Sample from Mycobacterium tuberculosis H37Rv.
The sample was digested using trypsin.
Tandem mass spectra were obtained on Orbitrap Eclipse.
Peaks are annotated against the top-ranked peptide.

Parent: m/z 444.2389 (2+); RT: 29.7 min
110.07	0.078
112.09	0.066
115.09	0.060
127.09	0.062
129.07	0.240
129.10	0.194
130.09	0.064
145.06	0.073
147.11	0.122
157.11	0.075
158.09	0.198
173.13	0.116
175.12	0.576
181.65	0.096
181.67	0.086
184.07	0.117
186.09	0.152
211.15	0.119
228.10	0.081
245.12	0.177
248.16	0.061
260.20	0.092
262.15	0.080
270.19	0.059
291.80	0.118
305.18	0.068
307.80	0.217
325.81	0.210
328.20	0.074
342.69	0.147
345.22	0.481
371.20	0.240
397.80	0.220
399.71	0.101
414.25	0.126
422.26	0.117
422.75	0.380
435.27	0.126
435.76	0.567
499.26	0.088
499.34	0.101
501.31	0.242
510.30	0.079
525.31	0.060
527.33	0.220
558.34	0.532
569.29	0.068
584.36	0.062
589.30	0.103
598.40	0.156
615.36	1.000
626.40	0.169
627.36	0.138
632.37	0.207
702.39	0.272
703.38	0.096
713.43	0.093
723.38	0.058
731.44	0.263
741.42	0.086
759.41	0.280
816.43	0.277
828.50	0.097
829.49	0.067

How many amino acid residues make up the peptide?
11 amino acid residues.

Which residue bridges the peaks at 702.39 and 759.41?
The gap is 57.02, which matches glycine (G), residue mass 57.02.

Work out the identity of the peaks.
112.09 immonium R-NH3, 129.07 b2, 145.06 GS internal, 157.11 y1-H2O, 158.09 a3, 175.12 y1, 186.09 b3, 270.19 y2-H2O, 328.20 y3-NH3, 342.69 y8-H2O 2+, 345.22 y3, 371.20 y9-H2O 2+, 399.71 y10-H2O 2+, 501.31 y5, 558.34 y6, 615.36 y7, 702.39 y8, 759.41 y9, 816.43 y10

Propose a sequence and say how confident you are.
AGGSGGGVGLR
Certainty: firm, 99%
Probable co-eluting peptide: RVTGIVSR/2 at m/z 444.28, with 262.15 y2, 414.25 b4, 527.33 b5, 626.40 b6, 632.37 y6, 713.43 b7, 731.44 y7